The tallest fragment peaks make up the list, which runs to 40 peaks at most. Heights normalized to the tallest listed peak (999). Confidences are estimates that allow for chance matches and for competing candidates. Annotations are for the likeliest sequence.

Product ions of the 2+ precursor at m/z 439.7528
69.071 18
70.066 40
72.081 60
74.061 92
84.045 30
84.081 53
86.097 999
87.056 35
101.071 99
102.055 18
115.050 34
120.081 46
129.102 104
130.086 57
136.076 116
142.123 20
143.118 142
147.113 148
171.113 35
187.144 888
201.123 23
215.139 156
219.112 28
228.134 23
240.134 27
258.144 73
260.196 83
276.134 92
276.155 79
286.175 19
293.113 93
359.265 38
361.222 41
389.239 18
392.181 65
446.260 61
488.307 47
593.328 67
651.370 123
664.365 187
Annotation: imm. L/I = 86.097; a2 = 187.144; y6 = 664.365; b2 = 215.139; y1 = 147.113; int(GI-28) = 143.118; y1-18 = 129.102; a1 = 74.061; int(AFG) = 276.134; y2 = 276.155; y2-18 = 258.144; y5 = 593.328; y4 = 446.260; y1-17 = 130.086; imm. K-17 = 84.081; imm. F = 120.081; int(GI) = 171.113; imm. E-18 = 84.045; int(AF) = 219.112; b3 = 286.175; imm. E = 102.055; y3 = 389.239
Putative IDs:
1. TLAFGIEK: secure
Modified residues: none
Formula: C41H67N9O12
Calculated monoisotopic mass: 877.4909 Da
Cleavages seen: 6 of 7
From protein: UDP-N-acetylmuramoylalanine--D-glutamate ligase (murD, B5Y8C5)
Measured neutral mass: 877.491 Da
Order not shown by the fragments: T1-L2

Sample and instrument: Experimental condition: organism: SEM1b microbial consortium (Ruminiclostridium thermocellum, Coprothermobacter proteolyticus, Methanothermobacter thermautotrophicus and others); material: cells from culture; medium: spruce cellulose medium; time: 13 h. The sample was digested using trypsin. Spectra were acquired by HCD fragmentation; the instrument was Q Exactive.